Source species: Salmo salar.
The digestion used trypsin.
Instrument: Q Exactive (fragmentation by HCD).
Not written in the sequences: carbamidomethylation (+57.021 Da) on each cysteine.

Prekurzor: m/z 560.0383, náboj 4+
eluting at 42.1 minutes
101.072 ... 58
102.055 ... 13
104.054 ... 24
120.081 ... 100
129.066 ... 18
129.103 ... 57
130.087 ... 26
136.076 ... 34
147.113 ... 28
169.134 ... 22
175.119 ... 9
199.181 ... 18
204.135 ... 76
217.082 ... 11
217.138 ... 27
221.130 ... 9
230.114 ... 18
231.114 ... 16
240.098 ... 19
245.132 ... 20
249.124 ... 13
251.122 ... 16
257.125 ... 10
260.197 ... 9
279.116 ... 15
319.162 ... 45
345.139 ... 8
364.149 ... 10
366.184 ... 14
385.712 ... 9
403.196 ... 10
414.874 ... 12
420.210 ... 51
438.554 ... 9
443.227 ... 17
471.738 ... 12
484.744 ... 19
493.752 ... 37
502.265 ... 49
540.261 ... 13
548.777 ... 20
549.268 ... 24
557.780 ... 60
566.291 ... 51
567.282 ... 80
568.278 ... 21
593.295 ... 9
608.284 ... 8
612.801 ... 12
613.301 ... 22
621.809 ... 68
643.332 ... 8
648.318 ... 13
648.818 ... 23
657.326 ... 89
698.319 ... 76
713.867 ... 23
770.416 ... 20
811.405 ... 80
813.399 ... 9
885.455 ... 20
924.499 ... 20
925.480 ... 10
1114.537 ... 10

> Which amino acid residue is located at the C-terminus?
Lysine, K.

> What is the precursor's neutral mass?
Mass (neutral) 2236.124 Da, computed as (m/z − 1.00728) × 4.

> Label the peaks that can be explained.
| m/z | ion |
|---|---|
| 147.113 | y1 |
| 204.135 | y2 |
| 319.162 | y3 |
| 420.210 | y4 |
| 567.282 | y5 |
| 698.319 | y6 |
| 811.405 | y7 |
| 924.499 | y8 |
| 770.416 | b6 |
| 385.712 | b6^2+ |
| 885.455 | b7 |
| 443.227 | b7^2+ |
| 493.752 | b8^2+ |
| 1114.537 | b9 |
| 557.780 | b9^2+ |
| 621.809 | b10^2+ |
| 414.874 | b10^3+ |
| 657.326 | b11^2+ |
| 438.554 | b11^3+ |
| 713.867 | b12^2+ |
| 129.103 | y1-18 |
| 130.087 | y1-17 |
| 549.268 | y5-18 |
| 484.744 | b8-18^2+ |
| 548.777 | b9-18^2+ |
| 612.801 | b10-18^2+ |
| 613.301 | b10-17^2+ |
| 648.318 | b11-18^2+ |
| 648.818 | b11-17^2+ |
| 217.082 | internal-DT |
| 217.138 | internal-IM-28 |
| 221.130 | internal-FT-28 |
| 230.114 | internal-TQ |
| 231.114 | internal-FT-18 |
| 245.132 | internal-IM |
| 249.124 | internal-FT |
| 251.122 | internal-MF-28 |
| 257.125 | internal-QQ |
| 279.116 | internal-MF |
| 345.139 | internal-DTQ |
| 364.149 | internal-FTD |
| 101.072 | Imm-Q |
| 102.055 | Imm-E |
| 104.054 | Imm-M |
| 120.081 | Imm-F |

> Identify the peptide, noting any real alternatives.
KRNELEDTQQAIIMFTDGK
Reliability: 0.99
Competing matches: none close

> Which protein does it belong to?
C3/C5 convertase (LOC106569366, A0A1S3LZP4), residues 356 to 374.